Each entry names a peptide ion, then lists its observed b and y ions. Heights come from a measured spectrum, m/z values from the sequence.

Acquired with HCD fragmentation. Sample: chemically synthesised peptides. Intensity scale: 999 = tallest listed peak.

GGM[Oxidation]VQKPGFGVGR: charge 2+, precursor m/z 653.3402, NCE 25
175.119	20	y_1
232.140	50	y_2
262.086	220	b_3
361.154	170	b_4
388.230	50	y_4
409.238	30	y_8^2
473.267	60	y_9^2
489.213	200	b_5
522.801	70	y_10^2
592.320	50	y_6
596.319	80	y_11^2
617.308	90	b_6
624.830	20	y_12^2
689.373	999	y_7
817.468	240	y_8
945.526	200	y_9
1044.595	80	y_10

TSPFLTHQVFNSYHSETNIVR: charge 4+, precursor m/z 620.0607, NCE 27
175.119	40	y_1
189.087	230	b_2
478.251	81	y_8^2
559.783	13	y_9^2
565.281	27	y_14^3
610.968	40	y_15^3
644.650	54	y_16^3
660.321	54	y_11^2
682.345	189	y_17^3
731.368	297	y_18^3
733.855	149	y_12^2
735.352	27	b_19^3
763.719	999	y_19^3
783.389	122	y_13^2
784.399	54	b_7
792.729	40	y_20^3
818.437	122	y_7
847.418	54	y_14^2
915.948	40	y_15^2
955.496	40	y_8
966.472	40	y_16^2
1023.014	27	y_17^2

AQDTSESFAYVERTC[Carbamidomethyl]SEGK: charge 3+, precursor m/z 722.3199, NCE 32
147.113	160	y_1
200.103	659	b_2
204.134	390	y_2
315.130	240	b_3
333.177	90	y_3
416.178	40	b_4
420.209	130	y_4
533.253	30	y_9^2
580.240	100	y_5
614.785	210	y_10^2
650.304	230	y_11^2
681.287	80	y_6
723.838	270	y_12^2
767.354	659	y_13^2
831.875	350	y_14^2
837.388	190	y_7
875.391	589	y_15^2
916.891	50	b_16^2
925.915	509	y_16^2
937.390	60	b_9
966.431	340	y_8
983.428	999	y_17^2
1065.499	400	y_9
1100.453	50	b_10
1228.563	549	y_10
1299.600	460	y_11
1446.668	190	y_12
1533.700	150	y_13
1749.775	20	y_15

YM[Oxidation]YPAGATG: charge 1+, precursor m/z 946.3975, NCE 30
177.087	70	y_2
305.146	30	y_4
311.106	559	b_2
473.235	999	y_6
474.169	200	b_3
571.222	30	b_4
636.299	470	y_7
642.259	40	b_5
699.281	50	b_6
770.318	80	b_7

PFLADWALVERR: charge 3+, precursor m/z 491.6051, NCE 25
166.114	50	y_2^2
175.119	20	y_1
245.128	210	b_2
331.220	20	y_2
358.213	40	b_3
465.269	180	y_7^2
522.783	60	y_8^2
544.277	20	b_5
558.301	310	y_9^2
614.844	999	y_10^2
688.378	649	y_11^2

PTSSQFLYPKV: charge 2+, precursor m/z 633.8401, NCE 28
118.086	30	y_1
199.108	350	b_2
246.181	220	y_2
286.140	100	b_3
343.234	999	y_3
373.172	50	b_4
501.230	150	b_5
506.297	430	y_4
619.381	90	y_5
648.299	140	b_6
761.383	220	b_7
766.450	150	y_6
894.508	70	y_7
924.446	270	b_8
981.540	450	y_8
1021.499	50	b_9
1068.572	799	y_9
1169.620	539	y_10

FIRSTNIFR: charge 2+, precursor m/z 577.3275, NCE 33
175.119	999	y_1
261.160	120	b_2
322.187	90	y_2
417.261	120	b_3
447.251	190	y_7^2
503.793	80	y_8^2
650.362	140	y_5
719.383	370	b_6
737.394	509	y_6
832.468	360	b_7
979.536	340	b_8

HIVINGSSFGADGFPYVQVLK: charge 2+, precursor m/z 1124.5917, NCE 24
251.150	999	b_2
350.219	490	b_3
463.303	290	b_4
487.324	260	y_4
577.346	200	b_5
831.899	210	b_16^2
846.508	669	y_7
955.500	250	b_9
994.997	280	b_19^2
1050.598	240	y_9
1083.558	240	b_11
1198.585	450	b_12
1293.684	180	y_12
1402.675	609	b_14
1662.791	260	b_16
1671.838	270	y_16
1761.859	160	b_17
1785.881	450	y_17
1898.965	180	y_18
1998.033	310	y_19